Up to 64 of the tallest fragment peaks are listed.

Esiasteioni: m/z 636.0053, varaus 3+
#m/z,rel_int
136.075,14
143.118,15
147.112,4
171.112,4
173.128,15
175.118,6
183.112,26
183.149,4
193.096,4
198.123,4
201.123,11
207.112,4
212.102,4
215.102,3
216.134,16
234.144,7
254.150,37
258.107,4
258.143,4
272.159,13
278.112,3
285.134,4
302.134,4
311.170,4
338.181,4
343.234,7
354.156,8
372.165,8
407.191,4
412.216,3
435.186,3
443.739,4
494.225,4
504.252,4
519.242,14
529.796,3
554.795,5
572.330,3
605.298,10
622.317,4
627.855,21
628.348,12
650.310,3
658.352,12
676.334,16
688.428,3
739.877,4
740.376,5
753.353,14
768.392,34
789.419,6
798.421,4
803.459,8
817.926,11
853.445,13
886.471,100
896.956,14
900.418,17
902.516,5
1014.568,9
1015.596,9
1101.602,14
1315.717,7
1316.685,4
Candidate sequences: unidentified
Measured neutral mass: 1904.994 Da

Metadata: The sample analysed here came from Maribacter sp. MAR_2009_72. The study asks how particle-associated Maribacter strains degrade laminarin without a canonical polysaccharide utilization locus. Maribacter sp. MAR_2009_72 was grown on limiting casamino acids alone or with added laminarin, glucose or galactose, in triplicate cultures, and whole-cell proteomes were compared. Conditions of this sample: strain: MAR_2009_72 (DSM 29384); material: cells; medium: HaHa_100V with 0.3 g/L casamino acids; treatment: galactose; dose: 2 g/L; time: harvest at OD600 0.25. Protease: trypsin. Which instrument and fragmentation? Q Exactive HF and HCD.